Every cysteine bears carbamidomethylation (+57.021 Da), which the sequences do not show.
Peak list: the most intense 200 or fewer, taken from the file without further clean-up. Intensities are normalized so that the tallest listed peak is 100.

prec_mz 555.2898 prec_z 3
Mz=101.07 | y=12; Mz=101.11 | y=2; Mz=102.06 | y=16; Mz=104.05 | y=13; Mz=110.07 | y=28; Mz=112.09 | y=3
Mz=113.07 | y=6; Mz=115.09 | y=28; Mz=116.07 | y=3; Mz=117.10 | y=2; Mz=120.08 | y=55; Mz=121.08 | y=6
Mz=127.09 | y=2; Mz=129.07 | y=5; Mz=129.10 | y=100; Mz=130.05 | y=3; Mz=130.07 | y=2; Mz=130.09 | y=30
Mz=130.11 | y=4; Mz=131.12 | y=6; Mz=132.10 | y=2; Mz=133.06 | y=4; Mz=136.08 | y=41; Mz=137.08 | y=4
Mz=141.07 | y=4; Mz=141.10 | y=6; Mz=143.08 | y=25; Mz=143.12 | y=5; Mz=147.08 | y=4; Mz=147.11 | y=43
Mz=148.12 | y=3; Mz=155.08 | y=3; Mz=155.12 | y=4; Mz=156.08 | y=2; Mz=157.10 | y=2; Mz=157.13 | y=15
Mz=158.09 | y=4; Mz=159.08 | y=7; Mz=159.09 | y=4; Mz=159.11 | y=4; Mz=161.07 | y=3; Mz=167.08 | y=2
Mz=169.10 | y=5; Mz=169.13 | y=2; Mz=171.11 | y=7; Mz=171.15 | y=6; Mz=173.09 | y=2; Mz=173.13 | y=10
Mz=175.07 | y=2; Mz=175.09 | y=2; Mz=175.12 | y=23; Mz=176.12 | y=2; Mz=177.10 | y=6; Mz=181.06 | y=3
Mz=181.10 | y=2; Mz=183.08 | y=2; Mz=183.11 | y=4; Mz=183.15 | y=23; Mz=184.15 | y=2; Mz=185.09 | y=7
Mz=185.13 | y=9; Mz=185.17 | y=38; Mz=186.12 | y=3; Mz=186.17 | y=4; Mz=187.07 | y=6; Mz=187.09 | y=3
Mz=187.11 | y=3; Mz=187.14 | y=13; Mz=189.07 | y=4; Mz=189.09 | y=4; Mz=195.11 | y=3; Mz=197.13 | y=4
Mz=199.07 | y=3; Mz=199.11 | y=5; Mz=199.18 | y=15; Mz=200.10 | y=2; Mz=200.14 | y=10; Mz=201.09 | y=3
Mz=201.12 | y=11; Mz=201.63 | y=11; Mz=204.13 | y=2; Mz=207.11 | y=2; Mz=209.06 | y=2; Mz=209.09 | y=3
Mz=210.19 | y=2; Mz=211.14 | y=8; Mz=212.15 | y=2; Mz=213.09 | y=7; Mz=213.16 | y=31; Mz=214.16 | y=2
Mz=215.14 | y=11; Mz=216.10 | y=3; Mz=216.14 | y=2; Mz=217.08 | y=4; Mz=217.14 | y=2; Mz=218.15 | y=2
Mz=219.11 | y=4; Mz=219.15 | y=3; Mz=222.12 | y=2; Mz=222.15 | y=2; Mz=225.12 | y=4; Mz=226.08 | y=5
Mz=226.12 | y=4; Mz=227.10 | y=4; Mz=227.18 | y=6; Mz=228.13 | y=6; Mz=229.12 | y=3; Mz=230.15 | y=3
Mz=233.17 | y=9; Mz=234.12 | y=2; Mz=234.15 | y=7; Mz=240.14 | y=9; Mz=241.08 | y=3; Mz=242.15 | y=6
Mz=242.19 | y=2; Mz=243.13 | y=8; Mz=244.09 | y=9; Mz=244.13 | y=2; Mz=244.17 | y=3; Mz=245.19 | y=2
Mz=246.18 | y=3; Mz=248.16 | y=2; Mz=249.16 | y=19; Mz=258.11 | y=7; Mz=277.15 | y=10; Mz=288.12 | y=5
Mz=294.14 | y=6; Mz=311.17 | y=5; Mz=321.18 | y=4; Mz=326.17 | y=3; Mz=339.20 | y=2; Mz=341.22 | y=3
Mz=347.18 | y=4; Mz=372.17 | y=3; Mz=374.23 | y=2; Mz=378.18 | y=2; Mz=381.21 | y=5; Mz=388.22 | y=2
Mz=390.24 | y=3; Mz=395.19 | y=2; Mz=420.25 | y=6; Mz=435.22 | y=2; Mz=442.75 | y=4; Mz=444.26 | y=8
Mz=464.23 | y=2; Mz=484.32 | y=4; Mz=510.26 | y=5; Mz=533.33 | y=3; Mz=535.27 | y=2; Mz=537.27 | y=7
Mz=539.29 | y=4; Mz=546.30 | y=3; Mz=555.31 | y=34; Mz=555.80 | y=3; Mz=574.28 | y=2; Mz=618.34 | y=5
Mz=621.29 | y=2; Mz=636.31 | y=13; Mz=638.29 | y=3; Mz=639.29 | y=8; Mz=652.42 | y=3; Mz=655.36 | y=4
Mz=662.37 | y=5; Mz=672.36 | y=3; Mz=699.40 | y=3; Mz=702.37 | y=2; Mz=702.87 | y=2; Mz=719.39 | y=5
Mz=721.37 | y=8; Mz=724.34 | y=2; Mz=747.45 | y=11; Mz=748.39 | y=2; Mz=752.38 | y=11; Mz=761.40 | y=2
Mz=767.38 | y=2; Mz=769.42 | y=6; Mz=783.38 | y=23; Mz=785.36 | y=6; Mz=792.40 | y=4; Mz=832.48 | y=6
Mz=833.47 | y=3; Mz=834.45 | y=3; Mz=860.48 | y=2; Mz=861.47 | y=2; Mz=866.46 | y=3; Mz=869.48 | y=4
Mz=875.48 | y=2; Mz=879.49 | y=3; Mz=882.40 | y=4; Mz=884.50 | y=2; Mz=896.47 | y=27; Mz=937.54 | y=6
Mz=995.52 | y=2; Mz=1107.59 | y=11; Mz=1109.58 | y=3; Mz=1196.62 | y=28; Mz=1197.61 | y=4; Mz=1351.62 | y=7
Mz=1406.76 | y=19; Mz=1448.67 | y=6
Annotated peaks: y1 = 147.11 | y2 = 246.18 | y4 = 420.25 | y5 = 533.33 | y6 = 662.37 | y8 = 937.54 | y10 = 1109.58 | y11 = 1196.62 | y12^2 = 655.36 | y13 = 1406.76 | b2 = 143.08 | b3 = 258.11 | y1-18 = 129.10 | y1-17 = 130.09 | y14-18^2 = 752.38 | b6-18 = 537.27 | a2 = 115.09 | int(DPI) = 326.17 | K immonium = 101.11 | E immonium = 102.06 | F immonium = 120.08 | F immonium isotope = 121.08 | y1 isotope = 148.12
Peptide candidates: {"AADPISGDFKEISSVK": "very strong"}
Modifications: none
Intensity explained: 29%
Cleavages seen: 11 of 15
Species: Homo sapiens
Peptide ends: one end was not made by the enzyme
Order not fixed by the main ion series: G7-D8, F9-K10

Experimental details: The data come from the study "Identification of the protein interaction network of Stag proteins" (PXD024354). Sample origin: Homo sapiens. The sample: strain: HCT116 RAD21-mAID-mClover OsTIR1; material: chromatin-bound protein immunoprecipitate. Digested with trypsin. Instrument | Q Exactive. Fragment m/z values are singly charged equivalents where a charge could be assigned, and as recorded otherwise.